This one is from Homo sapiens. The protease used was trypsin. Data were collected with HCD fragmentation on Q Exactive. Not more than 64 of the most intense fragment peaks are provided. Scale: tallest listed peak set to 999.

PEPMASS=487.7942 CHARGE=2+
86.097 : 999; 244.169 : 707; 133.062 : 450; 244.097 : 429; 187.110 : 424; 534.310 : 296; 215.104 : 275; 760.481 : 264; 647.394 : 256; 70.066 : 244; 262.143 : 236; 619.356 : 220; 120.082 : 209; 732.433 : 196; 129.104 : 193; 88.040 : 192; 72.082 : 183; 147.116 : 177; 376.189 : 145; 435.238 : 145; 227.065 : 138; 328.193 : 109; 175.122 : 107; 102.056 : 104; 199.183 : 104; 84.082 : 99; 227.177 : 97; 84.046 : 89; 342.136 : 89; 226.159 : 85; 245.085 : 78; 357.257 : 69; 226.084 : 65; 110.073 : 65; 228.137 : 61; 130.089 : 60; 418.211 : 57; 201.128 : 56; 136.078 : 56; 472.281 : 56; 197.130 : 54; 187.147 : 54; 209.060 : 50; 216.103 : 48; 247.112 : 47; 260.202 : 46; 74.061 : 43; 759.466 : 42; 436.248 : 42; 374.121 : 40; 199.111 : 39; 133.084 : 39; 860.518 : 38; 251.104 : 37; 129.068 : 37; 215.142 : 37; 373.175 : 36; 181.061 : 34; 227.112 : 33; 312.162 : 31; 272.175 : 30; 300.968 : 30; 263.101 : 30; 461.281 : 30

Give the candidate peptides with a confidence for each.
DVLIVPYR, 0.95

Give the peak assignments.
imm P 70.066; imm V 72.082; imm L/I 86.097; a1 88.040; imm Y 136.078; y1 175.122; a2 187.110; int. VP 197.130; int. LI-CO 199.183; b2 215.104; int. LI 227.177; b3 328.193; y3-NH3 418.211; y3 435.238; y4 534.310; y5 647.394; y6 760.481